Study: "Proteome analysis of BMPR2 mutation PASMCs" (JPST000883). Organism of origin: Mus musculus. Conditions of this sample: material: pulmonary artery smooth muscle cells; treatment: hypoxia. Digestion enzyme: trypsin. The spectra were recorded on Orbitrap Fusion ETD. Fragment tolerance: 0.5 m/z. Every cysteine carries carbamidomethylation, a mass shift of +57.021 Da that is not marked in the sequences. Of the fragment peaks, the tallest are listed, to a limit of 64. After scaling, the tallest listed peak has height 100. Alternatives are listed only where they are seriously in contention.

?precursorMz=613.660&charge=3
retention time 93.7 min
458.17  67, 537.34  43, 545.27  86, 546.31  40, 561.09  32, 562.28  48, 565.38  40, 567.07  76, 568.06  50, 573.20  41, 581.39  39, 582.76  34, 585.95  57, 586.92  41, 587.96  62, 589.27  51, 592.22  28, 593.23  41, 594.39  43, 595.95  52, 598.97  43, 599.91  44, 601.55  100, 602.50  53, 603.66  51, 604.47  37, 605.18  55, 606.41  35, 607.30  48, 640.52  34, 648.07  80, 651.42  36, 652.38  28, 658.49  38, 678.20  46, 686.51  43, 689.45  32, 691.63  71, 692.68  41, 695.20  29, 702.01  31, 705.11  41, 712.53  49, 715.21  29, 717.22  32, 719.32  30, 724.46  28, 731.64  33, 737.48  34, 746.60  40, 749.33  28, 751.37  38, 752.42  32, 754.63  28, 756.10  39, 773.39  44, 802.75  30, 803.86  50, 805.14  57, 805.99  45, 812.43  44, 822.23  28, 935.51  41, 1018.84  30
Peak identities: 458.17 = y3, 545.27 = y4, 546.31 = y4 isotope, 648.07 = b11++, 658.49 = y5, 691.63 = b12++, 773.39 = y6, 822.23 = b7, 935.51 = b8
Best hit: TPWVQPLLMDLSPWR
Match confidence: almost certain, 99%
Other candidates: n/a
Modifications: none
Calculated monoisotopic mass: 1837.9549 Da
Intensity explained: 18%
Bonds covered: 6 of 14
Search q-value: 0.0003
Protein match: Vitamin K-dependent gamma-carboxylase (Ggcx, Q9QYC7)
Residues: 499-513
Organism: Mus musculus
Observed mass: 1837.958 Da
Residues whose order the peaks leave open: T1-L7, P13-R15